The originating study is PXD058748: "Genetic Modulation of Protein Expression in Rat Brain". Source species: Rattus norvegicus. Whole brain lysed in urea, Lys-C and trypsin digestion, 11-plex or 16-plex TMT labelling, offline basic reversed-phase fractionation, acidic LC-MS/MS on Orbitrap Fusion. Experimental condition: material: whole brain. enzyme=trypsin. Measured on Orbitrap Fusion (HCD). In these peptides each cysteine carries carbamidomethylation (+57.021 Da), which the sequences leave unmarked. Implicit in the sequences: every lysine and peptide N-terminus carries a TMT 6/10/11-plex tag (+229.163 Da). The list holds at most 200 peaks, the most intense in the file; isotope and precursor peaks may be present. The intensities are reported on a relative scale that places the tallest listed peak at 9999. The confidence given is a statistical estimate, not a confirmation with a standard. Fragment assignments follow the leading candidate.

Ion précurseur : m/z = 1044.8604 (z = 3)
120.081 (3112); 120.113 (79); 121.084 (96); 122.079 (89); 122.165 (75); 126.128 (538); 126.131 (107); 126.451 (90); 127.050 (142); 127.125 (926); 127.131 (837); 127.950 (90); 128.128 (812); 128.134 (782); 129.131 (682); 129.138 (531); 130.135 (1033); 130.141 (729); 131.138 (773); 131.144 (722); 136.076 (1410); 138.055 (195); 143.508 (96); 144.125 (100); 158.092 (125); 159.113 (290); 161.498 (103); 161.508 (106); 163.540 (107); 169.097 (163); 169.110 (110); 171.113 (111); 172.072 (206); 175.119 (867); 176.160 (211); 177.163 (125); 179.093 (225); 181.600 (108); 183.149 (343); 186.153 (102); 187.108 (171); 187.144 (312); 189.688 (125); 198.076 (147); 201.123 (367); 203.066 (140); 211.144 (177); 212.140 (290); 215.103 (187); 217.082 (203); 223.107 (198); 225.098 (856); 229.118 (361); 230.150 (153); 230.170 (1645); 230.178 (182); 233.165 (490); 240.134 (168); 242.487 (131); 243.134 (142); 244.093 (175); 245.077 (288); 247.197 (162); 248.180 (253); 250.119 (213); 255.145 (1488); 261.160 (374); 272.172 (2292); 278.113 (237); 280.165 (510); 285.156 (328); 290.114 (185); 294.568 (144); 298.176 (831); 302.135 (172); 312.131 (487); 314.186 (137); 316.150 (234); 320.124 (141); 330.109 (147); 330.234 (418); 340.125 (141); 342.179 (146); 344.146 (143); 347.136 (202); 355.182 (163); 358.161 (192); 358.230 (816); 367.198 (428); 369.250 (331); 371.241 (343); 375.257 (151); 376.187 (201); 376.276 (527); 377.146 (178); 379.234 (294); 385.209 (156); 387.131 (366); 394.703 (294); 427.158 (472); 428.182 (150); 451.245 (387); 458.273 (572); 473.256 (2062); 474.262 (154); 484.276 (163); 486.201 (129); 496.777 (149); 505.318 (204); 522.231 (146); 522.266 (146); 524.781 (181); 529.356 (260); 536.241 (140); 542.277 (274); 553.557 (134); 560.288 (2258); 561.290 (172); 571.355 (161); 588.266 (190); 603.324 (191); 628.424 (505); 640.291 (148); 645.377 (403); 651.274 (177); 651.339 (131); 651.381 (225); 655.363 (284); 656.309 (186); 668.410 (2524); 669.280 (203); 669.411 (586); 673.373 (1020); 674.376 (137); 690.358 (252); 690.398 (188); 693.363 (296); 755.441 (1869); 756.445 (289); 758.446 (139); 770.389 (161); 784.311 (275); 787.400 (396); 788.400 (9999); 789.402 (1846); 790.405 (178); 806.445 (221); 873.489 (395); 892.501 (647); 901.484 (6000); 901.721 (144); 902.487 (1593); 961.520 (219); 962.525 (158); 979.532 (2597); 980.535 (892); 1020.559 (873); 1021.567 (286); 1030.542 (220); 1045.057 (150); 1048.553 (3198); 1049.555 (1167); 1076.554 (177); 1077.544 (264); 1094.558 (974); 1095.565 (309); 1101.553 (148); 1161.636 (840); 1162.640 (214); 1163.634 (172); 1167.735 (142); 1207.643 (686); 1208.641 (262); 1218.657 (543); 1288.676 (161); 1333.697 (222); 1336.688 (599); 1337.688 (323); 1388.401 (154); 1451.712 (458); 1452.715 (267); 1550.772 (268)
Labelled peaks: y1 = 175.119 | y2 = 272.172 | y3 = 371.241 | y4 = 458.273 | y5 = 571.355 | y6 = 668.410 | y7 = 755.441 | y8 = 892.501 | y9 = 979.532 | y10 = 1094.558 | y11 = 1207.643 | y12 = 1336.688 | y13 = 1451.712 | y14 = 1550.772 | b1 = 358.230 | b2 = 473.256 | b3 = 560.288 | b4 = 673.373 | b5 = 788.400 | b6 = 901.484 | b7 = 1048.553 | b8 = 1161.636 | b9 = 1218.657 | y1-NH3 = 158.092 | y2-NH3 = 255.145 | y6-NH3 = 651.381 | y9-H2O = 961.520 | y10-H2O = 1076.554 | b3-H2O = 542.277 | b4-H2O = 655.363 | b5-H2O = 770.389 | b7-H2O = 1030.542 | a1 = 330.234 | a4 = 645.377 | a6 = 873.489 | a7 = 1020.559 | internal SV-CO = 159.113 | internal SV-H2O = 169.097 | internal LG = 171.113 | internal GN = 172.072 | internal PL-CO = 183.149 | internal SV = 187.108 | internal SI = 201.123 | internal DS = 203.066 | internal PL = 211.144 | internal VD = 215.103 | internal DE-CO = 217.082 | internal SH = 225.098 | internal ID = 229.118 | internal LF-CO = 233.165 | internal EL = 243.134 | internal DE = 245.077 | internal NY-CO = 250.119 | internal LF = 261.160 | internal NY = 278.113 | internal SPL-H2O = 280.165 | internal LGN = 285.156 | internal SPL = 298.176 | internal SVD = 302.135 | internal SHS = 312.131 | internal DSI = 316.150 | internal DSH = 340.125 | internal VDE = 344.146 | internal DEL = 358.161 | internal DLF = 376.187 | internal SPLS = 385.209 | internal DSHS = 427.158 | immonium F = 120.081 | immonium Y = 136.076 | intact tag = 230.170 | reporter = 126.128 | reporter = 126.131 | reporter = 127.125 | reporter = 127.131 | reporter = 128.128 | reporter = 128.134 | reporter = 129.131 | reporter = 129.138 | reporter = 130.135 | reporter = 130.141 | reporter = 131.138 | reporter = 131.144 | immonium F isotope = 121.084 | b2 isotope = 474.262 | b3 isotope = 561.290 | y6 isotope = 669.411 | b4 isotope = 674.376 | y7 isotope = 756.445 | b5 isotope = 789.402 | b5 2nd isotope = 790.405 | b6 isotope = 902.487 | y9-H2O isotope = 962.525 | y9 isotope = 980.535 | a7 isotope = 1021.567 | b7 isotope = 1049.555 | y10 isotope = 1095.565 | b8 isotope = 1162.640 | b8 2nd isotope = 1163.634 | y11 isotope = 1208.641 | y12 isotope = 1337.688 | y13 isotope = 1452.715
Top hit: QDSIDLFLGNYSVDELDSHSPLSVPR (very high)
Mods: only the fixed ones | Molecular formula: C135[13C]4H215N34[15N]O47 | Calculated mass: 3131.5614 Da | Bonds covered: 23 of 25 | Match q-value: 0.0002 | Observed mass: 3131.559 Da | Order not shown by the fragments: N10-S12